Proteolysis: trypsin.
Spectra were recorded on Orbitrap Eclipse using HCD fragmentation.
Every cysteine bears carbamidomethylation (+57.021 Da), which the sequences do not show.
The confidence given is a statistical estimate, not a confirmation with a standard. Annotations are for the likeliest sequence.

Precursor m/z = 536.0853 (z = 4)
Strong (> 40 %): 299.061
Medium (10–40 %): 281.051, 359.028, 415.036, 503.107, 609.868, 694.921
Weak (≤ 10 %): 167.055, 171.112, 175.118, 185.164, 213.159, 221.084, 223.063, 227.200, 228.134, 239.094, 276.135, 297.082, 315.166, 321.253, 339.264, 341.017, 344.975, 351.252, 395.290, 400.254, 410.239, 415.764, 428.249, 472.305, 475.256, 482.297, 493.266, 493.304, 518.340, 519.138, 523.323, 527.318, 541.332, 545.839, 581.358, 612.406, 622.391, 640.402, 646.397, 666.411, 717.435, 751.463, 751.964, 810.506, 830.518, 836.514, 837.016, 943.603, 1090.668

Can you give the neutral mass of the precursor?
Subtract 1.00728 from the m/z and multiply the result by 4: 2140.312 Da.

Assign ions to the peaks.
y11++ at 609.87 | y13++ at 694.92 | y6 at 717.44 | y7 at 830.52 | a2 at 185.16 | y14++ 13C at 751.96 | y14++ at 751.46 | y9++ at 545.84 | y8 at 943.60 | b7 at 640.40 | y12++ at 666.41 | b6 at 527.32 | b2 at 213.16 | y5 at 646.40 | y10++ at 581.36 | y9 at 1090.67 | internal-GAF at 276.14 | y4 at 518.34 | y16++ 13C at 837.02 | b9 at 810.51 | y8++ at 472.31 | y1 at 175.12 | b7-H2O at 622.39 | y7++ at 415.76 | y16++ at 836.51 | a7 at 612.41 | internal-GLG at 228.13 | internal-SGLG at 315.17

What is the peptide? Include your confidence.
* LVSGLGLLGIGAFLLAQSKKR (confident)